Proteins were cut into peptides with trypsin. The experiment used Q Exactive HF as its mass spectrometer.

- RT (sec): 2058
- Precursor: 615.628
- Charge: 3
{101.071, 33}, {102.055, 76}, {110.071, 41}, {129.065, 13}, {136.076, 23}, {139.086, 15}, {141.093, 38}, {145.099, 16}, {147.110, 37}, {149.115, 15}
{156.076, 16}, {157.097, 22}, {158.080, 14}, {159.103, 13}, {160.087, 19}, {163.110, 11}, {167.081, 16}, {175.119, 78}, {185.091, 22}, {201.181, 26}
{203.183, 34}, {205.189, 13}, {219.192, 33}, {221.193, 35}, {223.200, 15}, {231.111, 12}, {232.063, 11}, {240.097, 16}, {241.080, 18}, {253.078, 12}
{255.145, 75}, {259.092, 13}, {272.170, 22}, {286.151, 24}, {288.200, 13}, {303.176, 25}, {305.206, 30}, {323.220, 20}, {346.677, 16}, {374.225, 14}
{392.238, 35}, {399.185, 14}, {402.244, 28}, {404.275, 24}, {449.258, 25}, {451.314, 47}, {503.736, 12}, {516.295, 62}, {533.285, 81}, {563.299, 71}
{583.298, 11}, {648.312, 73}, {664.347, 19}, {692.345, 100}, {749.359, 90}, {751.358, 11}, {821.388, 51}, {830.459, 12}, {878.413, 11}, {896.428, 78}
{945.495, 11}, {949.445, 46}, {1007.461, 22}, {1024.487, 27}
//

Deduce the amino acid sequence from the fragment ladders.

The neutral mass is 1843.862 Da for the 3+ precursor at m/z 615.628.

The y ions, taken from the C-terminus, build up from water plus a proton (19.018):
y1 175.119: +156.101 = R
y2 303.176: +128.057 = Q
y3 402.244: +99.068 = V
y4 533.285: +131.041 = M
y5 648.312: +115.027 = D
y6 749.359: +101.047 = T
y7 896.428: +147.069 = F
y8 1024.487: +128.059 = Q
Delta (MH+ - last y): 820.38 = a gap, not read here

b series, read from the N-terminus, starting from a proton (1.007):
b1 392.238: +391.231 = S with the terminal +304.21
b2 449.258: +57.020 = G
b3 563.299: +114.041 = N
b4 692.345: +129.046 = E
b5 821.388: +129.043 = E
b6 949.445: +128.057 = Q

The match is the peptide [+304.2054]-SGNEEQFTDMVQR. Its calculated mass is 1843.868 Da.

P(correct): 99%
Interpreted peaks:
- Q immonium, 101.071
- E immonium, 102.055
- y1, 175.119
- int(EE-H2O), 241.080
- int(EE), 259.092
- y2-NH3, 286.151
- y2, 303.176
- b1, 392.238
- y3, 402.244
- b2, 449.258
- y8-H2O^2+, 503.736
- y4, 533.285
- b3, 563.299
- y5, 648.312
- b4, 692.345
- y6, 749.359
- b5, 821.388
- y7-H2O, 878.413
- y7, 896.428
- b6, 949.445
- y8-NH3, 1007.461
- y8, 1024.487